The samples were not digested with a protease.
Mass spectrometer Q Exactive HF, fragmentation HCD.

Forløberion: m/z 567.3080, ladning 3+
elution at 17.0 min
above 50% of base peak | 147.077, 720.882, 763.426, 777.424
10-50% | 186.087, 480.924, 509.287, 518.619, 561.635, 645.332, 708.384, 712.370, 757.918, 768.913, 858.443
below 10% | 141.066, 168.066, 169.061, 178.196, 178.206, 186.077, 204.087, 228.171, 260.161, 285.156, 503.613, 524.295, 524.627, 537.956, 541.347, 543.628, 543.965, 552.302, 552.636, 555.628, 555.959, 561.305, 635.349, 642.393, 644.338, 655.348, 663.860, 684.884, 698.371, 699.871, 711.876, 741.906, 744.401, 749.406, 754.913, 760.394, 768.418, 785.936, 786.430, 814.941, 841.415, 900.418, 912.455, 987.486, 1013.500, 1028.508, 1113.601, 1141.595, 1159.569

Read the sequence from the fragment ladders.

With a charge of 3+, the precursor at m/z 567.3080 amounts to 1698.902 Da as a neutral molecule.

The y-ion series, read from the C-terminus, with a start of 19.018 (water plus a proton):
y1 147.077: +128.059 = Q
y2 260.161: +113.084 = L/I
y(n) 645.332: +385.171 = a gap, left open
y(n) 744.401: +99.069 = V
y(n) 858.443: +114.042 = N
y(n) 987.486: +129.043 = E
y(n) 1159.569: +172.083 = a gap consistent with A + T
From the last y ion to the intact peptide (MH+): 540.34 = a gap, left open

Stepping through the b ions from the N-terminus, beginning from a proton (1.007):
b2 186.087: +185.080 = a gap consistent with A + N, or G + Q
b3 285.156: +99.069 = V
b5 541.347: +256.191 = a mass that would fit K + K
b6 642.393: +101.046 = T

Joining the ladders at b 642.393 and y 987.486: 71.04 = A

Sequence with mass gaps: [185.080]V[256.191]TAENV[385.171]LQ. L = Leu or Ile.

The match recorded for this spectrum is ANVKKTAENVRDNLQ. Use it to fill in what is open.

Gap 185.080 -> AN (185.080)
Gap 256.191 -> KK (256.190)
Gap 385.171 -> RDN (385.171)
The whole peptide comes to 1698.901 Da, against 1698.902 measured.

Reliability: 99%
Peak annotations:
- 147.077: y1
- 260.161: y2
- 645.332: y5
- 744.401: y6
- 858.443: y7
- 987.486: y8
- 1159.569: y10
- 644.338: y11^2
- 708.384: y12^2
- 757.918: y13^2
- 814.941: y14^2
- 543.628: y14^3
- 186.087: b2
- 285.156: b3
- 541.347: b5
- 642.393: b6
- 663.860: b12^2
- 720.882: b13^2
- 777.424: b14^2
- 841.415: y7-17
- 699.871: y12-17^2
- 749.406: y13-17^2
- 169.061: b2-17
- 655.348: b12-17^2
- 711.876: b13-18^2
- 712.370: b13-17^2
- 768.418: b14-18^2
- 768.913: b14-17^2
- 561.305: p-18^3
- 561.635: p-17^3
- 228.171: internal VK
- 543.965: y14^3 13C